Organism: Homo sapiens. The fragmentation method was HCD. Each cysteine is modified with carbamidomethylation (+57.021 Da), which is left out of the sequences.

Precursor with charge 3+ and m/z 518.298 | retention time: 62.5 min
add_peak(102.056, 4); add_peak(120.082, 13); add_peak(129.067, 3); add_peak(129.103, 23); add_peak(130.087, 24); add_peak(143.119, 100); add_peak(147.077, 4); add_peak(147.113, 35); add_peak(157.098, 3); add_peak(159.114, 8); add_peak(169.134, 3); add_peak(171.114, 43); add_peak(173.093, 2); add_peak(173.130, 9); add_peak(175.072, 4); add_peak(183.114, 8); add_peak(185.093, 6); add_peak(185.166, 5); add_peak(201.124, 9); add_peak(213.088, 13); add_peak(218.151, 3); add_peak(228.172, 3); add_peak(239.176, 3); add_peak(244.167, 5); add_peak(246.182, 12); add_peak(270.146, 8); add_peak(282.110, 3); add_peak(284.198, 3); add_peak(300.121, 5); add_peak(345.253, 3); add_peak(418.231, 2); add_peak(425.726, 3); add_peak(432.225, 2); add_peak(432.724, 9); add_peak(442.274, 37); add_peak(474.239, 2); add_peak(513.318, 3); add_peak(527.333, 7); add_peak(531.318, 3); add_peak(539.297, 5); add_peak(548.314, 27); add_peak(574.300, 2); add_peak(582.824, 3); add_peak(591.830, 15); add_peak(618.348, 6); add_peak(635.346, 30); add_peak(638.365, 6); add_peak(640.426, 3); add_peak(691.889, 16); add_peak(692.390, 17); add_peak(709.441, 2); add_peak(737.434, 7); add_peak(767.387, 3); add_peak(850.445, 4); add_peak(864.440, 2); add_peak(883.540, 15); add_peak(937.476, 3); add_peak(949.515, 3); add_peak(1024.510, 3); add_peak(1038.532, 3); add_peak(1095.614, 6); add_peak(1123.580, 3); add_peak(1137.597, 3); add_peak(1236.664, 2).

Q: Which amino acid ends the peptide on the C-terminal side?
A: It is lysine (K).

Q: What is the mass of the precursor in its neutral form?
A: The m/z less the proton mass (1.00728), all multiplied by 3, is 1551.872 Da.

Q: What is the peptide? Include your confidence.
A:
  AVISSPDPVRGEVVK	99%

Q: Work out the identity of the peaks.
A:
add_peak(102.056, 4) immonium E; add_peak(120.082, 13) ?; add_peak(129.067, 3) ?; add_peak(129.103, 23) y1-H2O; add_peak(130.087, 24) y1-NH3; add_peak(143.119, 100) a2; add_peak(147.077, 4) SS-CO internal; add_peak(147.113, 35) y1; add_peak(157.098, 3) SP-CO internal; add_peak(159.114, 8) ?; add_peak(169.134, 3) ?; add_peak(171.114, 43) b2; add_peak(173.093, 2) ?; add_peak(173.130, 9) y3++; add_peak(175.072, 4) SS internal; add_peak(183.114, 8) IS-H2O internal; add_peak(185.093, 6) SP internal; add_peak(185.166, 5) ?; add_peak(201.124, 9) IS internal; add_peak(213.088, 13) PD internal; add_peak(218.151, 3) ?; add_peak(228.172, 3) y2-H2O; add_peak(239.176, 3) ?; add_peak(244.167, 5) ?; add_peak(246.182, 12) y2; add_peak(270.146, 8) ?; add_peak(282.110, 3) SPD-H2O internal; add_peak(284.198, 3) b3; add_peak(300.121, 5) SPD internal; add_peak(345.253, 3) y3; add_peak(418.231, 2) ?; add_peak(425.726, 3) ?; add_peak(432.225, 2) ?; add_peak(432.724, 9) ?; add_peak(442.274, 37) y8++; add_peak(474.239, 2) ?; add_peak(513.318, 3) ?; add_peak(527.333, 7) ?; add_peak(531.318, 3) y5; add_peak(539.297, 5) PVRGE internal; add_peak(548.314, 27) y10++; add_peak(574.300, 2) ?; add_peak(582.824, 3) y11-H2O++; add_peak(591.830, 15) y11++; add_peak(618.348, 6) ?; add_peak(635.346, 30) y12++; add_peak(638.365, 6) PVRGEV internal; add_peak(640.426, 3) ?; add_peak(691.889, 16) y13++; add_peak(692.390, 17) y13++ isotope; add_peak(709.441, 2) ?; add_peak(737.434, 7) ?; add_peak(767.387, 3) ?; add_peak(850.445, 4) ?; add_peak(864.440, 2) ?; add_peak(883.540, 15) y8; add_peak(937.476, 3) ?; add_peak(949.515, 3) ?; add_peak(1024.510, 3) ?; add_peak(1038.532, 3) ?; add_peak(1095.614, 6) y10; add_peak(1123.580, 3) ?; add_peak(1137.597, 3) ?; add_peak(1236.664, 2) ?.

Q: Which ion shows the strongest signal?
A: Ion: a2. m/z: 143.119. Corresponds to the first 2 residues (AV), charge 1+, minus CO.

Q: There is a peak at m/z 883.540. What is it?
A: m/z 883.540 is y8: the last 8 residues (PVRGEVVK), charge 1+.

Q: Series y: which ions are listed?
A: y1, y2, y3, y5, y8, y10, y11, y12 and y13.